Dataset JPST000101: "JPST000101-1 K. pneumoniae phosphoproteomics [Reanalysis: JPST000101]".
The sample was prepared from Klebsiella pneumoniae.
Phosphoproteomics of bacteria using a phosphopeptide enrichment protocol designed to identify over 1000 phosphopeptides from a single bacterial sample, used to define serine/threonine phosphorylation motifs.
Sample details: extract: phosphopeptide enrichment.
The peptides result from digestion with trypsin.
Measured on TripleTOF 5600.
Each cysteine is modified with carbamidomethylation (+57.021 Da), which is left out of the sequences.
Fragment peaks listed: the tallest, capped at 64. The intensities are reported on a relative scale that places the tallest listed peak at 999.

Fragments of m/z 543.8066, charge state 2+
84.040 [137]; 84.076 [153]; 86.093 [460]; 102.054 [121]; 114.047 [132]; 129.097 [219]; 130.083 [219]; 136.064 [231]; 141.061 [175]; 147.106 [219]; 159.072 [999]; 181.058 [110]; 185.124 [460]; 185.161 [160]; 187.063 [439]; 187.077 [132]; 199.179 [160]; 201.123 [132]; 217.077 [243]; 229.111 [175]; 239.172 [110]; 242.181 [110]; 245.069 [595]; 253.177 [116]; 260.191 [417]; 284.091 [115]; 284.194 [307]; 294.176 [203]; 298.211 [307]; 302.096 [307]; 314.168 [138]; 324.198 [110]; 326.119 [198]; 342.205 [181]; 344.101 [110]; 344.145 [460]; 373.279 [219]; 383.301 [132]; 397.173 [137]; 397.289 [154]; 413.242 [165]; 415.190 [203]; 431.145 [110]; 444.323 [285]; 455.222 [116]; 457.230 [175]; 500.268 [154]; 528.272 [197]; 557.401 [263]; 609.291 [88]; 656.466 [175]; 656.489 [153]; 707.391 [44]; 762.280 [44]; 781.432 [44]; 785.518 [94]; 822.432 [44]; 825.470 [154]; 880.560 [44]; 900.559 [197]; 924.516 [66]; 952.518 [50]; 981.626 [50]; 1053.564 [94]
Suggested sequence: DADEVIALIK (prob. 99%)
Mods: none; Formula: C48H83N11O17; Calculated monoisotopic mass: 1085.5968 Da; Error: +1.7 ppm
Annotation:
imm. L/I: 86.093
imm. E: 102.054
b3-H2O: 284.091
b3: 302.096
y3: 373.279
b4: 431.145
y4: 444.323
y5: 557.401
y6: 656.466
y7: 785.518